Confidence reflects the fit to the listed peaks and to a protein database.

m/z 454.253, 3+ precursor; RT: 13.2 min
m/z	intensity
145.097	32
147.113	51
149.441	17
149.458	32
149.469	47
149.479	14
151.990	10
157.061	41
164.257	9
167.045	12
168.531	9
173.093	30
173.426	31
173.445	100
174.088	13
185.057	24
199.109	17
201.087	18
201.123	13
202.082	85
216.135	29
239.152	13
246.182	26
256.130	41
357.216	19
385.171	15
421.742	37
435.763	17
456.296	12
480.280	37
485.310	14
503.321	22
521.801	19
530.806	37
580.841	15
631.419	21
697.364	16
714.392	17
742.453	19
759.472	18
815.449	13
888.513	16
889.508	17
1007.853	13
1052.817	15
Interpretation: SNVTAEQKKEVK (confidence 99%)
Mods: none
Chemical formula: C57H101N17O21
Monoisotopic mass: 1359.7358 Da
Cleavages seen: 9 of 11
Protein's organism: Clostridioides difficile
Measured neutral mass: 1359.737 Da
Residues whose order the peaks leave open: S1-N2, K9-E10
Explained peaks: y_1+ (147.113); y_2+ (246.182); y_4+ (503.321); y_5+ (631.419); y_6+ (759.472); y_7+ (888.513); y_8++ (480.280); y_9++ (530.806); b_2+ (202.082); y_3-H2O+ (357.216); y_4-H2O+ (485.310); y_6-NH3+ (742.453); y_9-H2O++ (521.801); b_2-NH3+ (185.057); b_4-NH3+ (385.171); a_2+ (174.088); internal TA-CO (145.097); internal TA (173.093); internal AE (201.087); internal VT (201.123)

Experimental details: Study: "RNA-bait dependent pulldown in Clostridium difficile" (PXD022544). The sample was obtained from Clostridioides difficile 630. The sample: strain: 630; material: cell lysate; extract: RNA-bait pull-down eluate (streptavidin beads). enzyme=trypsin. Instrument: Orbitrap Fusion; fragmentation: HCD.